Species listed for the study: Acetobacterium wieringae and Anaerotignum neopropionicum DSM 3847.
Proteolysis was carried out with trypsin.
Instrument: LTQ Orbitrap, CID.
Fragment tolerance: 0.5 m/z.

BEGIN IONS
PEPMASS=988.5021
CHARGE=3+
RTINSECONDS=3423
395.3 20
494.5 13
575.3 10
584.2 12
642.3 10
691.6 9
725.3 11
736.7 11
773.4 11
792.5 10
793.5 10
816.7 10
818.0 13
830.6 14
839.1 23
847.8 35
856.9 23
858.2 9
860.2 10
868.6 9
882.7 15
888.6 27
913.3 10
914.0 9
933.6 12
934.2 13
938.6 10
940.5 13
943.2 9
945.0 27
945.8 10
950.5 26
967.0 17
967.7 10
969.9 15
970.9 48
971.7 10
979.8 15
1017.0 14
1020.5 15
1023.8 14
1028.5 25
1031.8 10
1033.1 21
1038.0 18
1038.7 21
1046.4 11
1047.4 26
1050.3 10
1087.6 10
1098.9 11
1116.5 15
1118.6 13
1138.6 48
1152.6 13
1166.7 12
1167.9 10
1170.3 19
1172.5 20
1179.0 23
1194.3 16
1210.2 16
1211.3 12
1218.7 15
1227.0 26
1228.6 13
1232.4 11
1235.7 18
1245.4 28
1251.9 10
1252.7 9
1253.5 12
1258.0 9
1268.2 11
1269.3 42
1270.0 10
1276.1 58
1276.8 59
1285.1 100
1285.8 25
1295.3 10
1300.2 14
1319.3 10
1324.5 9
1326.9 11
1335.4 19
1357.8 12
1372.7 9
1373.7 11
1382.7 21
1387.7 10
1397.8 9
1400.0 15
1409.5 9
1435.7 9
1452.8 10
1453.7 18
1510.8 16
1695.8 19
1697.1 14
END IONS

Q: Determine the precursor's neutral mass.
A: The calculation (m/z − 1.00728) × 3 returns 2962.484 Da.

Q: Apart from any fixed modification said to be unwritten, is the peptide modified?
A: No modifications to list.

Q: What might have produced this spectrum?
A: {"TKELGPEAVINSTIGALMDDDGELVTFK": "very high"}

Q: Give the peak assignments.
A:
- y3, 395.3
- y4, 494.5
- y7, 793.5
- y10, 1138.6
- y12, 1382.7
- y13, 1453.7
- b10, 1038.7
- b17 2+, 847.8
- b19 2+, 970.9
- b20 2+, 1028.5
- b24 2+, 1235.7
- b25 2+, 1285.1
- b27 2+, 1409.5
- y13-H2O, 1435.7
- b17-H2O 2+, 839.1
- b25-H2O 2+, 1276.1
- b26-H2O 2+, 1326.9
- b15 or y14, 1510.8

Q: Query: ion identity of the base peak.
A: The ion at m/z 1285.1 is b25 2+, corresponding to the first 25 residues (TKELGPEAVINSTIGALMDDDGELV), charge 2+.